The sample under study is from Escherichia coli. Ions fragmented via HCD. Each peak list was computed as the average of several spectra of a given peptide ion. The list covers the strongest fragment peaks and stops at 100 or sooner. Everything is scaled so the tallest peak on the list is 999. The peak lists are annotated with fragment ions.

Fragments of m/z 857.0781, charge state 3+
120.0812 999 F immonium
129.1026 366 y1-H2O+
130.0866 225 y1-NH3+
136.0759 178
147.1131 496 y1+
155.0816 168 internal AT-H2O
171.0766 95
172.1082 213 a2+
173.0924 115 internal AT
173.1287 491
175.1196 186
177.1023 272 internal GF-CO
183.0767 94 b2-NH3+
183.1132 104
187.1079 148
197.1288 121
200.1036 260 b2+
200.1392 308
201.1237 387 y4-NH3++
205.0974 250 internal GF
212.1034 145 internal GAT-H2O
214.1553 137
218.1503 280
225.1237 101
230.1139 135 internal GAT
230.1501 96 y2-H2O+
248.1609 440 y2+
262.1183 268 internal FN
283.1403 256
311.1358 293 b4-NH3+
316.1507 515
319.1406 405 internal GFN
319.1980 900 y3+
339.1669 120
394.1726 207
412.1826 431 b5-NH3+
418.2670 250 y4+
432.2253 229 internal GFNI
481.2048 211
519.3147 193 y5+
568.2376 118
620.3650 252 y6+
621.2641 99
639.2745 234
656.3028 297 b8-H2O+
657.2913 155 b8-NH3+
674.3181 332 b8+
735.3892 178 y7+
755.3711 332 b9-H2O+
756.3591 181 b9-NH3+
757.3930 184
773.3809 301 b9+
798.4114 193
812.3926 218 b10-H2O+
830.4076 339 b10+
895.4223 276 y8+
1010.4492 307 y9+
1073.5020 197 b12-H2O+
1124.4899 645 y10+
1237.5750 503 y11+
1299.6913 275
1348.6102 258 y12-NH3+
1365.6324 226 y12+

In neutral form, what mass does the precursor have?
2568.212 Da = 3 × (m/z − 1.00728).

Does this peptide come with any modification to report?
Yes, specifically carbamidomethylation on C18.

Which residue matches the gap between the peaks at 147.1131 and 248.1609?
Here the gap is 101.0478, a match for threonine (T) with its residue mass of 101.0477.

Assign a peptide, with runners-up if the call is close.
* QAGATSSAVGFNIQLNDC[+57.0215]DTTVATK | very strong

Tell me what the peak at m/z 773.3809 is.
The peak at m/z 773.3809 is b9+: the first 9 residues (QAGATSSAV), charge 1+.